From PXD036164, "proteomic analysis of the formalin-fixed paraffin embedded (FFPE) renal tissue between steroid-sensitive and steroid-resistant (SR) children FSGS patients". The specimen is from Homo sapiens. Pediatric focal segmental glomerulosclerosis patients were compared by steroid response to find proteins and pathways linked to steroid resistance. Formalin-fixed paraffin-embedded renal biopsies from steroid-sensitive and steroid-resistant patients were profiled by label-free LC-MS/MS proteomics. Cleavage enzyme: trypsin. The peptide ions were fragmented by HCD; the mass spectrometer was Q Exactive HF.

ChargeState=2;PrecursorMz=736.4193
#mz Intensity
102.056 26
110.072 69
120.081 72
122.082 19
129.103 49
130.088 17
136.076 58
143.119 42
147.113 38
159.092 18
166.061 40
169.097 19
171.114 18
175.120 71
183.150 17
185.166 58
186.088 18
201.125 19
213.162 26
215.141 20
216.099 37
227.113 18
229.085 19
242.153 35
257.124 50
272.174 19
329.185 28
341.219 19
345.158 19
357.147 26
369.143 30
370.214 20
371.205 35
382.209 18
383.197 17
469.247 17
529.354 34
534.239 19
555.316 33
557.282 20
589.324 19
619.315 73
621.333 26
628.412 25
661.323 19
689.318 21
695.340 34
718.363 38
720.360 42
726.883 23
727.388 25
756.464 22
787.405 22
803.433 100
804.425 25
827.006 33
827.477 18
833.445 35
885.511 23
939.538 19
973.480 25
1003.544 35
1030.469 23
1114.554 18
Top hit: LVQQGLLTPDM(ox)LK (0.99)
Formula: C65H114N16O20S
Calculated monoisotopic mass: 1470.8116 Da
From protein: ATP-dependent RNA helicase SUPV3L1, mitochondrial (SUPV3L1, Q8IYB8)
Protein positions: 737-749
Species: Homo sapiens
Measured neutral mass: 1470.824 Da
Residues the ladder does not order: L1-V2, G5-L6, P9-L12
Peak identities:
147.113 y1
619.315 y5
720.360 y6
833.445 y7
1003.544 y9
213.162 b2
341.219 b3
129.103 y1-H2O
130.088 y1-NH3
555.316 y5-CH4SO
621.333 y11-H2O^2
185.166 a2